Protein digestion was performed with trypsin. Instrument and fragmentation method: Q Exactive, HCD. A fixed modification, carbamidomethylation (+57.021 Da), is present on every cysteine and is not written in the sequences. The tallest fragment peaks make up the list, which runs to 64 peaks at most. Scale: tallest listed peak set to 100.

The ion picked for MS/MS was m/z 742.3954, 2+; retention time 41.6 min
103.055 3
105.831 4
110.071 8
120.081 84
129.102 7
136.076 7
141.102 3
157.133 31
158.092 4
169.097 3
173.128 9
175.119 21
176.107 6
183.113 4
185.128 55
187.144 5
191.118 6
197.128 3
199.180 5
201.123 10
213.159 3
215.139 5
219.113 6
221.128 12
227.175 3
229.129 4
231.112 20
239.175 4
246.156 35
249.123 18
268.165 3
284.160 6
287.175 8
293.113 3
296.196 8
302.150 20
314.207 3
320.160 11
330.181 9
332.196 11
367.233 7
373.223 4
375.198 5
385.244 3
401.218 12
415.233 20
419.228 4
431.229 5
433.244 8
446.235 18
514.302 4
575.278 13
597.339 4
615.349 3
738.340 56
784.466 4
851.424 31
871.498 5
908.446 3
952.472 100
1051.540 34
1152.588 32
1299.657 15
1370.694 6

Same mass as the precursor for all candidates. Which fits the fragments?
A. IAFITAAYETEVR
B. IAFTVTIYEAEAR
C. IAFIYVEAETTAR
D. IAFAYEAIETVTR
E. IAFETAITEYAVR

Option: B; peptide: IAFTVTIYEAEAR. Matched ions (b and y): 6 for A, 15 for B, 7 for C, 6 for D and 6 for E.

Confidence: 0.99
Identified fragments:
  175.119 y1+
  246.156 y2+
  375.198 y3+
  446.235 y4+
  575.278 y5+
  738.340 y6+
  851.424 y7+
  952.472 y8+
  1051.540 y9+
  1152.588 y10+
  1299.657 y11+
  1370.694 y12+
  185.128 b2+
  332.196 b3+
  433.244 b4+
  158.092 y1-NH3+
  229.129 y2-NH3+
  415.233 b4-H2O+
  514.302 b5-H2O+
  615.349 b6-H2O+
  157.133 a2+
  173.128 TV-CO internal
  183.113 TV-H2O internal
  187.144 TI-CO internal
  191.118 AF-CO internal
  197.128 TI-H2O internal
  201.123 TV internal
  215.139 TI internal
  219.113 AF internal
  221.128 FT-CO internal
  231.112 FT-H2O internal
  249.123 FT internal
  293.113 YE internal
  296.196 VTI-H2O internal
  302.150 AFT-H2O internal
  314.207 VTI internal
  320.160 AFT internal
  419.228 AFTV internal
  120.081 immonium F
  136.076 immonium Y